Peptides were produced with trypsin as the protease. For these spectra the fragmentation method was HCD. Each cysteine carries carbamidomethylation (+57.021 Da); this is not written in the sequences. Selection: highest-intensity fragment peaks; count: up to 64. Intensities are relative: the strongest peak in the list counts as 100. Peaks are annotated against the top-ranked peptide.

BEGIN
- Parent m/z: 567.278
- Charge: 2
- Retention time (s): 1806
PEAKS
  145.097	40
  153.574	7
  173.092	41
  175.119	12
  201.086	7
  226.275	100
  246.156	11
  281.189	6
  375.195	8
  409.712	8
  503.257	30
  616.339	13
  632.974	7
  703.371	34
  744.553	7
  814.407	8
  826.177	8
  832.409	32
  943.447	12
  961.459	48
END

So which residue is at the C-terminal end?
The residue is arginine (R).

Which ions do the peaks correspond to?
145.10  a2+
173.09  b2+
175.12  y1+
201.09  int(AE)
246.16  y2+
375.20  y3+
503.26  y4+
616.34  y5+
703.37  y6+
814.41  y7-H2O+
832.41  y7+
943.45  y8-H2O+
961.46  y8+

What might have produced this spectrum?
TAEESIQEAR
Reliability: 0.99